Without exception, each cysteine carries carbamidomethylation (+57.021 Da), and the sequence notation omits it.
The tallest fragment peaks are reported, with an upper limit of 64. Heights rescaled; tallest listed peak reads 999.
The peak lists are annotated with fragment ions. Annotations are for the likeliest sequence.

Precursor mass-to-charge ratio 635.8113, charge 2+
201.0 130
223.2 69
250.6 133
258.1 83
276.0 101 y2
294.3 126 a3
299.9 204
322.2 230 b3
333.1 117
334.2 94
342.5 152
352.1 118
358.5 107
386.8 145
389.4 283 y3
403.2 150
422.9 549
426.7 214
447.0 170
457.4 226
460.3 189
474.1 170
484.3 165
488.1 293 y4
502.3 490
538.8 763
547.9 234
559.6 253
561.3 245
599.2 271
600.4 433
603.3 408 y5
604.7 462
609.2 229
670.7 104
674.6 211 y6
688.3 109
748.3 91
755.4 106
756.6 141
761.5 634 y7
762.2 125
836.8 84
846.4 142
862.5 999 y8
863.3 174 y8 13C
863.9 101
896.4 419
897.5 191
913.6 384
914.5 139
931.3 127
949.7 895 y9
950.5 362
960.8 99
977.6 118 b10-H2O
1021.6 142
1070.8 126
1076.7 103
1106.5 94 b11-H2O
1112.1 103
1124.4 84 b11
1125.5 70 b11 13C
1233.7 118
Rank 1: TGYSTSADVLEK (confidence 99%)
Molecular formula: C54H87N13O22 | Error: -0.6 ppm | Explained intensity: 32% | Protein's organism: Bacillus subtilis | Stretches of unproven order: T1-Y3

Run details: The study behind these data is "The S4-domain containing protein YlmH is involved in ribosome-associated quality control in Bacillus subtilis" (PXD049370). The material is from Bacillus subtilis subsp. subtilis str. 168. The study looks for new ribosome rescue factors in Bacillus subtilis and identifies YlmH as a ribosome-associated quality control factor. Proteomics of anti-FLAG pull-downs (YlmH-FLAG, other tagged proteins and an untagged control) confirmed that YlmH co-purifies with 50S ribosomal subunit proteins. Peptides were produced with trypsin as the protease. Instrument used: Q Exactive Plus. Low-resolution MS/MS; allow 0.5 m/z on fragment masses.